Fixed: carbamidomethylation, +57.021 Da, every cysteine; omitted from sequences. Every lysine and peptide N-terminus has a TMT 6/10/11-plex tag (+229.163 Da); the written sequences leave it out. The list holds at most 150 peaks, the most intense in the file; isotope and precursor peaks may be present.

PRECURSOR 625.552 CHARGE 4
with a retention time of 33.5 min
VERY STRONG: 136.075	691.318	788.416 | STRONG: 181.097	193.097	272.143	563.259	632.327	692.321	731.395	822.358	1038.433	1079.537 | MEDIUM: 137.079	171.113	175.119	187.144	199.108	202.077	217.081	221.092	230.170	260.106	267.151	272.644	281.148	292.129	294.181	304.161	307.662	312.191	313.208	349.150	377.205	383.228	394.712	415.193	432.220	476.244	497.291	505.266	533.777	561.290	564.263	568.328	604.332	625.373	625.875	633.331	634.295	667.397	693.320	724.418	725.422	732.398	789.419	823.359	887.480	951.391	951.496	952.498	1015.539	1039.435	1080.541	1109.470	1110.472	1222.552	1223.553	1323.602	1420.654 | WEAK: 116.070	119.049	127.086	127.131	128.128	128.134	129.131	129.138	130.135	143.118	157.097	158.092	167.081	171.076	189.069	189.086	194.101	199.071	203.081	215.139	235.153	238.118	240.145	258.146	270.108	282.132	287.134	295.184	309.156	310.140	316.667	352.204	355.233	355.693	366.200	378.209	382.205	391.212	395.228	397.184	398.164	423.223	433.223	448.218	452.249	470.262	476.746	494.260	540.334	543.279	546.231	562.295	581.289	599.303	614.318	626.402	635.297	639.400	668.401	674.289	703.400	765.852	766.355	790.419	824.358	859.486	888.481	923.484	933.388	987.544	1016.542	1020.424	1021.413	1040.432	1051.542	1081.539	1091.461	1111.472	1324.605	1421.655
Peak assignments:
* 175.119 = y1 +R
* 304.161 = y2 +E
* 432.220 = y3 +Q
* 563.259 = y4 +M
* 282.132 = y4^2
* 634.295 = y5 +A
* 691.318 = y6 +G
* 822.358 = y7 +M
* 1038.433 = y9 +SE
* 1109.470 = y10 +A
* 1222.552 = y11 +L
* 1323.602 = y12 +T
* 1420.654 = y13 +P
* 377.205 = b1 +M(ox)
* 561.290 = b3 +PS
* 632.327 = b4 +A
* 731.395 = b5 +V
* 788.416 = b6 +G
* 1079.537 = b8 +YQ
* 158.092 = y1-NH3
* 287.134 = y2-NH3
* 415.193 = y3-NH3
* 546.231 = y4-NH3
* 674.289 = y6-NH3
* 933.388 = y8-H2O
* 1020.424 = y9-H2O
* 1021.413 = y9-NH3
* 1091.461 = y10-H2O
* 765.852 = y14-H2O^2
* 497.291 = b3-CH4SO
* 543.279 = b3-H2O
* 568.328 = b4-CH4SO
* 614.318 = b4-H2O
* 667.397 = b5-CH4SO
* 724.418 = b6-CH4SO
* 887.480 = b7-CH4SO
* 1015.539 = b8-CH4SO
* 604.332 = a4
* 703.400 = a5
* 1051.542 = a8
* 143.118 = internal AV-CO
* 157.097 = internal VG
* 171.113 = internal AV
* 181.097 = internal PT-H2O
* 187.144 = internal TL-CO
* 189.069 = internal MG
* 189.086 = internal SE-CO
* 193.097 = internal GY-CO
* 199.071 = internal SE-H2O
* 199.108 = internal PT
* 215.139 = internal TL
* 217.081 = internal SE
* 221.092 = internal GY
* 258.146 = internal SAV
* 260.106 = internal MQ
* 292.129 = internal YQ
* 294.181 = internal PTL-H2O
* 312.191 = internal PTL
* 349.150 = internal GYQ
* 383.228 = internal PTLA
* 448.218 = internal VGYQ
* 470.262 = internal PTLAS
* 599.303 = internal PTLASE
* 136.075 = imm. Y
* 230.170 = intact tag
* 127.131 = reporter ion
* 128.128 = reporter ion
* 128.134 = reporter ion
* 129.131 = reporter ion
* 129.138 = reporter ion
* 130.135 = reporter ion
* 137.079 = imm. Y+i
* 194.101 = internal GY-CO+i
* 295.184 = internal PTL-H2O+i
* 378.209 = b1+i
* 433.223 = y3+i
* 562.295 = b3+i
* 564.263 = y4+i
* 633.331 = b4+i
* 635.297 = y5+i
* 668.401 = b5-CH4SO+i
* 692.321 = y6+i
* 693.320 = y6+2i
* 725.422 = b6-CH4SO+i
* 732.398 = b5+i
* 766.355 = y14-H2O^2+i
* 789.419 = b6+i
* 790.419 = b6+2i
* 823.359 = y7+i
* 824.358 = y7+2i
* 888.481 = b7-CH4SO+i
* 1016.542 = b8-CH4SO+i
* 1039.435 = y9+i
* 1040.432 = y9+2i
* 1080.541 = b8+i
* 1081.539 = b8+2i
* 1110.472 = y10+i
* 1111.472 = y10+2i
* 1223.553 = y11+i
* 1324.605 = y12+i
* 1421.655 = y13+i
Top candidate: M(ox)PSAVGYQPTLASEMGAMQER
Conf.: almost certain
PTMs: oxidation on M1; Theoretical neutral mass: 2498.1807 Da; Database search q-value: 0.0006; Neutral mass: 2498.179 Da; Order not shown by the fragments: P2-S3, Y7-Q8, S13-E14

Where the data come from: Species: Chryseobacterium sp. P567. Sample details: strain: WX1; material: cells; time: 24 h; medium: doxycycline degradation medium. Digestion: trypsin. Setup: Orbitrap Exploris 480, HCD.